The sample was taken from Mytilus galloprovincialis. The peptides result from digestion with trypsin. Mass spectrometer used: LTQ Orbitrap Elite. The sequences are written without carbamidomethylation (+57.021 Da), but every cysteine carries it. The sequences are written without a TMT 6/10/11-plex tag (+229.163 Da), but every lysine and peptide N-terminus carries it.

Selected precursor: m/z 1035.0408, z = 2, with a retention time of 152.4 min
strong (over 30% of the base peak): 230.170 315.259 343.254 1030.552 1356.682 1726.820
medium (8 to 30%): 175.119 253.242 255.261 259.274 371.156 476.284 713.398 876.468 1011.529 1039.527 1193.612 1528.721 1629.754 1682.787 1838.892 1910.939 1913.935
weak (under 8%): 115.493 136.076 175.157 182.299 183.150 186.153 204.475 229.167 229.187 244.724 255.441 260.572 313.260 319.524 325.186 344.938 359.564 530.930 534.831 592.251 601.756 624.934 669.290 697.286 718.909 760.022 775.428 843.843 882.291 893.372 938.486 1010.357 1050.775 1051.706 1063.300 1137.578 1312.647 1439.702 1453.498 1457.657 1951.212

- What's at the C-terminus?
  R (arginine).

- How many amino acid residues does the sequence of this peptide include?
  16 residues in total.

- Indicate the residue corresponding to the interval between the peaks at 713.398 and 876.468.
  The spacing comes out at 163.070. That corresponds to tyrosine (Y), residue mass 163.063.

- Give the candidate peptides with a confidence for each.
  LPTGDYYPINTEITSR - very high

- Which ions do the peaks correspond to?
  175.12 y1; 476.28 y4; 1030.55 y9; 1193.61 y10; 1356.68 y11; 1528.72 y13; 1629.75 y14; 1726.82 y15; 343.25 b1; 713.40 b5; 876.47 b6; 1039.53 b7; 315.26 a1; 1011.53 a7; 325.19 int PIN; 371.16 int PTGD; 697.29 int PTGDYY; 136.08 imm Y; 230.17 intact tag

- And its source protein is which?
  Uncharacterized protein (MGAL_10B059456, A0A8B6EXX5), residues 1256 to 1271.

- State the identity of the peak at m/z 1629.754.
  The signal at m/z 1629.754 corresponds to y14, namely the last 14 residues (TGDYYPINTEITSR), charge 1+.

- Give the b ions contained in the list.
  b1, b5, b6 and b7.

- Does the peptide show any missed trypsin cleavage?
  Zero missed sites.